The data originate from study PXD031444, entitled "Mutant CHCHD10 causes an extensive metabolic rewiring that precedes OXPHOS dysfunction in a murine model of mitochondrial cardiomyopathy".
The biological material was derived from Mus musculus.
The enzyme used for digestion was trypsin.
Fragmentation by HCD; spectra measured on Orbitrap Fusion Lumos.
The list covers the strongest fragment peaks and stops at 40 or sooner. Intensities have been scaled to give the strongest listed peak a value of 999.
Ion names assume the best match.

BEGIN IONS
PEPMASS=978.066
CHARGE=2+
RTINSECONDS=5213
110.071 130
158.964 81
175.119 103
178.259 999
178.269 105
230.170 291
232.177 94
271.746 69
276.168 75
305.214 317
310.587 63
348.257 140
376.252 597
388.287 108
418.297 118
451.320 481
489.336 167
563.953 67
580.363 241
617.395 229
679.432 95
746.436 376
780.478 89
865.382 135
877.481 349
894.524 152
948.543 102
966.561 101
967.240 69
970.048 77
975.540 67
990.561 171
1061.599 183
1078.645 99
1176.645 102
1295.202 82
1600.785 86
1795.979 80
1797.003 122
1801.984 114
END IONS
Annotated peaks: 451.320 = y1; 580.363 = y2; 679.432 = y3; 780.478 = y4; 894.524 = y5; 1078.645 = y7; 376.252 = b1; 489.336 = b2; 617.395 = b3; 746.436 = b4; 877.481 = b5; 990.561 = b6; 1061.599 = b7; 348.257 = a1; 305.214 = tag ion
Shortlist:
#1 (+304.21)-ALQEMLANTVEK(+304.21), probability 0.99
Mods: a TMTpro tag on the N-terminus and a TMTpro tag on K12 | Calculated monoisotopic mass: 1954.1054 Da | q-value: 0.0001 | Protein match: Ryanodine receptor 2 (Ryr2, E9Q401) | Protein positions: 77-88 | Organism: Mus musculus | Precursor neutral mass: 1954.117 Da | Residues whose order the peaks leave open: none